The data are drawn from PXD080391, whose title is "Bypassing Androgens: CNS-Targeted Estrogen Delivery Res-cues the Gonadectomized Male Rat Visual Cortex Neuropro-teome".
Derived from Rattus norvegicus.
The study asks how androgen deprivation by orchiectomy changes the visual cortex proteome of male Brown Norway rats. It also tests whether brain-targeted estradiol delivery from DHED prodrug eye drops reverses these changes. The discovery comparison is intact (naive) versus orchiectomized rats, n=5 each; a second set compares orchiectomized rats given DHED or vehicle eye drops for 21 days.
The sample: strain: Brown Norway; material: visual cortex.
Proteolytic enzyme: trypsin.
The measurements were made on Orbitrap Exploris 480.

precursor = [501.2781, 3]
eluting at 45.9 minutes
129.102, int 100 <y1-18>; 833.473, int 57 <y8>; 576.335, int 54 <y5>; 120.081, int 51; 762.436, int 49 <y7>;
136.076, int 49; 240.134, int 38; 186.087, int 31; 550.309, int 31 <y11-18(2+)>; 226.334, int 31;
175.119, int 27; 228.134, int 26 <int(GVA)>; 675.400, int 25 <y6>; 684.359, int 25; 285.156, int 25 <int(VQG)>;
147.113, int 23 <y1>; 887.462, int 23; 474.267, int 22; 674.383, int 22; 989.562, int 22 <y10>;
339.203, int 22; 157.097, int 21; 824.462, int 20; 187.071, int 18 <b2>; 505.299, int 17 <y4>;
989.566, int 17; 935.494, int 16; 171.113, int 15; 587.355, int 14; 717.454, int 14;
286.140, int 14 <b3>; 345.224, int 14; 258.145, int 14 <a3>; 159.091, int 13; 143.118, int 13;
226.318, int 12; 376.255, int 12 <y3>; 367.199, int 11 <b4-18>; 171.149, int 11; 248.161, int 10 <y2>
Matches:
  EGVVQGVASVAEKTK	99%
Mods: none | Formula: C64H112N18O23 | Calculated monoisotopic mass: 1500.8148 Da | Precursor mass error: -1.5 ppm | Cleavages seen: 11 of 14 | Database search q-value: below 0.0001 | From protein: Beta-synuclein (Sncb, Q63754)